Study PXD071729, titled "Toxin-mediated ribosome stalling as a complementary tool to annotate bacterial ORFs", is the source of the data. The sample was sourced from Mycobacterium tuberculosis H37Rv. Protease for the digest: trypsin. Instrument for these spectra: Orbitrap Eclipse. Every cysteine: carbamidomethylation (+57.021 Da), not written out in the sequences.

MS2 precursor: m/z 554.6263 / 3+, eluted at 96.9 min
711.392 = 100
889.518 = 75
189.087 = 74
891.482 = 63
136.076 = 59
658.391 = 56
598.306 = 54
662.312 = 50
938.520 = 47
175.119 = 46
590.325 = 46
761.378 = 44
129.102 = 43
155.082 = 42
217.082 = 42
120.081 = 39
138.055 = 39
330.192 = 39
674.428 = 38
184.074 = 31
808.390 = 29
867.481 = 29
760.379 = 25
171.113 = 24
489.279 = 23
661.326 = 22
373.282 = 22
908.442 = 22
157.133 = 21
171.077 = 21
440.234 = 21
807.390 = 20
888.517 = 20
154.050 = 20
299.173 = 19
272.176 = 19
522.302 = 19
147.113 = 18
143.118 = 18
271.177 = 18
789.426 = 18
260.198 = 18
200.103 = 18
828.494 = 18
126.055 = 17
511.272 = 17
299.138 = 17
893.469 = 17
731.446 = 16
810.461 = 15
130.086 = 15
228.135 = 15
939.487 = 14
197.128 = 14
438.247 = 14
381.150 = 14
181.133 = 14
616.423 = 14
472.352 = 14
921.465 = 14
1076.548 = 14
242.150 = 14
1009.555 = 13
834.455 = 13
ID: IGHTISYTGAATSVQR
P(correct): 90%
Error: +2.3 ppm; Bond coverage: 6 of 15; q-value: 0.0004; Protein match: DNA primase (dnaG, P9WNW1); Order not shown by the fragments: I1-G2, H3-I5, S6-T8, G9-A11, S13-Q15
Peak labels: [(136.08, "imm Y"), (175.12, "y1+"), (590.33, "y5+"), (171.11, "b2+"), (489.28, "y4+"), (522.30, "b5+"), (143.12, "a2+"), (789.43, "y8+")]
Probably mixed in: VAAGVLSAGHAR (2+), giving b3+ 242.15, b4+ 299.17, y4+ 440.23, y5+ 511.27, y6+ 598.31, y7+ 711.39, y8+ 810.46, y9+ 867.48, y10+ 938.52, y11+ 1009.56